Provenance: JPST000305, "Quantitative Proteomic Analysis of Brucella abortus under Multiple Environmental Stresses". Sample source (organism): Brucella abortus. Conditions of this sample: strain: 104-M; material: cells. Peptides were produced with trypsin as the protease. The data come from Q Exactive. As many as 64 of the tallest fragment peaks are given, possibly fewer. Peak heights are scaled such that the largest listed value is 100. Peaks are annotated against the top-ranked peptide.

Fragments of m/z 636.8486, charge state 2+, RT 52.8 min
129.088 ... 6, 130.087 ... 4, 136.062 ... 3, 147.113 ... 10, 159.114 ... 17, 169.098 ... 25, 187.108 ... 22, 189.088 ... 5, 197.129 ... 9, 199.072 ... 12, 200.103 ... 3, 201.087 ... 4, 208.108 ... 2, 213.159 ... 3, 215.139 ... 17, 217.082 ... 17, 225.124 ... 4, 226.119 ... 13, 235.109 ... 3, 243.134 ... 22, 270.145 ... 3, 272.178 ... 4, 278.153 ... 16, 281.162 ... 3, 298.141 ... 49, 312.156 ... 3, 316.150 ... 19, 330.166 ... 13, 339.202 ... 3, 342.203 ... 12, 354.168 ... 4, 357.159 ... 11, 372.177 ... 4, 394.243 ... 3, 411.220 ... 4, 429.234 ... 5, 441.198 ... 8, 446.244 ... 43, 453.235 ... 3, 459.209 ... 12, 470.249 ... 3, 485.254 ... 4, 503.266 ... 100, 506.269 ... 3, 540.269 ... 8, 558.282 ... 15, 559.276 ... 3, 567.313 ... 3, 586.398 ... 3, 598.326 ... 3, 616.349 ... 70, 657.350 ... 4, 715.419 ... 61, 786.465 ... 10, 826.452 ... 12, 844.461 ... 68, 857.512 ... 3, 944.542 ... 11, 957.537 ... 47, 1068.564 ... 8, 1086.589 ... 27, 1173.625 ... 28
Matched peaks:
147.11 → y1 +K
278.15 → y2 +M
446.24 → y4 +PA
503.27 → y5 +G
616.35 → y6 +L
715.42 → y7 +V
844.46 → y8 +E
957.54 → y9 +L
1086.59 → y10 +E
1173.63 → y11 +S
187.11 → b2 +VS
316.15 → b3 +E
429.23 → b4 +L
558.28 → b5 +E
657.35 → b6 +V
130.09 → y1-NH3
826.45 → y8-H2O
1068.56 → y10-H2O
169.10 → b2-H2O
298.14 → b3-H2O
411.22 → b4-H2O
540.27 → b5-H2O
159.11 → a2
189.09 → int. SE-CO
199.07 → int. SE-H2O
213.16 → int. VL
215.14 → int. EL-CO
217.08 → int. SE
225.12 → int. EL-H2O
226.12 → int. GPA
243.13 → int. EL
312.16 → int. SEL-H2O
330.17 → int. SEL
339.20 → int. LGPA
342.20 → int. LEV
354.17 → int. ELE-H2O
357.16 → int. GPAM
372.18 → int. ELE
459.21 → int. SELE
Candidates, best first:
1. VSELEVLGPAMK [near certain]
Mods: none
Molecular formula: C56H97N13O18S
Intensity explained: 89%
Bond coverage: 10 of 11
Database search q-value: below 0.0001
Species: Brucella abortus
Observed mass: 1271.683 Da
Order not fixed by the main ion series: P9-A10